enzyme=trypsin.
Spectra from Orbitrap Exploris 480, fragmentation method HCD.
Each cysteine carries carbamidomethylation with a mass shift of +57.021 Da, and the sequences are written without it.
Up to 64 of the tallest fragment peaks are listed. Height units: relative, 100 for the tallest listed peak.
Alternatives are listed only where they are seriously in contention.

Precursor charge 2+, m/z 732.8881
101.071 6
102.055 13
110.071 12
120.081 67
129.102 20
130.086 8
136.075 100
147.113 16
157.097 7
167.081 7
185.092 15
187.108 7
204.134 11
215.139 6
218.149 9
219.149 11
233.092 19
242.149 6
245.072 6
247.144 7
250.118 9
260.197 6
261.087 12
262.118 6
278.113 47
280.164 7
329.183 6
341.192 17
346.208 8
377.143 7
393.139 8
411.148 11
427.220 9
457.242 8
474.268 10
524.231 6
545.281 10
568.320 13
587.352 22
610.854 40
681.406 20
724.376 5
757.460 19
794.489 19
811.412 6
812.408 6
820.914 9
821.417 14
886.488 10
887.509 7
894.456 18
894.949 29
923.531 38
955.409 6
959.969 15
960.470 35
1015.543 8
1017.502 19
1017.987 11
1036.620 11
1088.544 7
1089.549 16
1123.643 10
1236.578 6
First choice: EDPSIEIINIHGK
Conf.: 99%
Modified residues: none
Molecular formula: C64H105N17O22
Precursor mass error: -0.2 ppm
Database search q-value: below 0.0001
Ions assigned: 102.055 a1, 110.071 imm. H, 129.102 y1-H2O, 130.086 y1-NH3, 147.113 y1, 187.108 y2-NH3, 204.134 y2, 341.192 y3, 411.148 b4-H2O, 427.220 int(PSIE), 524.231 b5-H2O, 568.320 y5, 610.854 y11 2+, 681.406 y6, 724.376 prec-NH3 2+, 794.489 y7, 923.531 y8, 1036.620 y9, 1123.643 y10